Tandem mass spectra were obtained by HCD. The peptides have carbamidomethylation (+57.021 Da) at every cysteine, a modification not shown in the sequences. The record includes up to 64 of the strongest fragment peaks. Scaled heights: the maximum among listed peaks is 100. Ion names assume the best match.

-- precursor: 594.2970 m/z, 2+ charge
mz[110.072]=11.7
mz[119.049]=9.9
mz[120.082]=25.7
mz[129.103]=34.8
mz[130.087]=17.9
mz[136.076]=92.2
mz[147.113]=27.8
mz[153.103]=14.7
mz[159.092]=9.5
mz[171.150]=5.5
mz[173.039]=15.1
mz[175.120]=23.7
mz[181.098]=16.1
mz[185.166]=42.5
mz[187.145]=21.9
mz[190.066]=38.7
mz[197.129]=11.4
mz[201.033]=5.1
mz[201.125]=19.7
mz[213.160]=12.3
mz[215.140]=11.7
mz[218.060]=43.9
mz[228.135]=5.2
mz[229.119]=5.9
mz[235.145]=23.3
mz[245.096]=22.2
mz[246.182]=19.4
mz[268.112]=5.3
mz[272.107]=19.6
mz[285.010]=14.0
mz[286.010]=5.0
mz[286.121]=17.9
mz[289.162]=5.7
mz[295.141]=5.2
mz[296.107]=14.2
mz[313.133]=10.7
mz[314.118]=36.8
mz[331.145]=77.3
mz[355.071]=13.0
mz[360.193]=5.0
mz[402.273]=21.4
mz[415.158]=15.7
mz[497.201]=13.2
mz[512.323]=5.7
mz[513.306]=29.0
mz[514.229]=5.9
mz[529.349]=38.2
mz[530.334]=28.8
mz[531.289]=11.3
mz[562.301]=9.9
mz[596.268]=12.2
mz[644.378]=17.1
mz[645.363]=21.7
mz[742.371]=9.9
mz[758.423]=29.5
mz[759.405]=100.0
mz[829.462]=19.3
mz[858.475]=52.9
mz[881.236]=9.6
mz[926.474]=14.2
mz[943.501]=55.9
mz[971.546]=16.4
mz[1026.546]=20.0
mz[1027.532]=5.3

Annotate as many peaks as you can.
  175.120 y1+
  181.098 b2-CH4SO+
  245.096 b2+
  295.141 b3-CH4SO+
  331.145 a3+
  415.158 internal NAND
  512.323 y4-NH3+
  529.349 y4+
  562.301 precursor-CH4SO++
  644.378 y5+
  758.423 y6+
  829.462 y7+
  926.474 y8-NH3+
  943.501 y8+
  1026.546 y9-CH4SO+

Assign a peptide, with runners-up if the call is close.
PM(+15.99)NANDLQLR [high]